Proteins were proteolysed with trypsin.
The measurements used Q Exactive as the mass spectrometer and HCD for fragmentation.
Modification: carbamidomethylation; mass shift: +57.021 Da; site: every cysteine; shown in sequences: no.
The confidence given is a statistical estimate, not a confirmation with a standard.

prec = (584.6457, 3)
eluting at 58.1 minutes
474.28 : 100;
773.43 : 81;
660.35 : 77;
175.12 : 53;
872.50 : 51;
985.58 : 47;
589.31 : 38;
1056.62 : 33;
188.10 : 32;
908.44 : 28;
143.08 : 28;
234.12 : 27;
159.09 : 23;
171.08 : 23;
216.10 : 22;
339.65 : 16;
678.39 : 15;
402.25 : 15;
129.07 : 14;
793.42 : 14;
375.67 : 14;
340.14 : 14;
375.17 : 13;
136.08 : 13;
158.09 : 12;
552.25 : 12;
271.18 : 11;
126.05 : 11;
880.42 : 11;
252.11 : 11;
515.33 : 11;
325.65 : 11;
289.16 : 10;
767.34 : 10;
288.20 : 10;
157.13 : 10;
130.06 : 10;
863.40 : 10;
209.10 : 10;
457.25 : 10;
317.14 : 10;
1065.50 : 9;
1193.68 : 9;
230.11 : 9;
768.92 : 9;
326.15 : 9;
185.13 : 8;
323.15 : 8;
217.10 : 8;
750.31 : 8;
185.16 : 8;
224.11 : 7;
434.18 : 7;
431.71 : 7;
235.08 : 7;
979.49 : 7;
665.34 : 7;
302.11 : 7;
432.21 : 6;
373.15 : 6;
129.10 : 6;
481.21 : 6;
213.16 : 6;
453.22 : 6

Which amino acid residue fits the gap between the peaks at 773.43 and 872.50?
The gap comes to 99.07. The residue that fits is valine (V), residue mass 99.07.

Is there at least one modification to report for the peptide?
No, there is none to report.

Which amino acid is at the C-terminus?
That is arginine (R).

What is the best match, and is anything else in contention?
NTTQNHALVLADWLR (0.99)

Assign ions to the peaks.
157.13 [int AL-CO], 158.09 [y1-NH3], 159.09 [immonium W], 175.12 [y1], 185.13 [int AL], 185.16 [int LV-CO], 188.10 [a2], 209.10 [int HA], 213.16 [int LV], 216.10 [b2], 224.11 [int NH-CO], 230.11 [int TQ], 252.11 [int NH], 271.18 [y2-NH3], 288.20 [y2], 302.11 [int DW], 323.15 [int NHA], 339.65 [b6-H2O 2+], 340.14 [b6-NH3 2+], 373.15 [int ADW], 375.17 [b7-H2O 2+], 375.67 [b7-NH3 2+], 431.71 [b8-H2O 2+], 432.21 [b8-NH3 2+], 457.25 [y3-NH3], 474.28 [y3], 481.21 [int TQNH], 589.31 [y4], 660.35 [y5], 750.31 [b7-NH3], 767.34 [b7], 768.92 [y13 2+], 773.43 [y6], 863.40 [b8-NH3], 872.50 [y7], 880.42 [b8], 979.49 [b9], 985.58 [y8], 1056.62 [y9], 1193.68 [y10]

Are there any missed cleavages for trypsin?
Count: 0.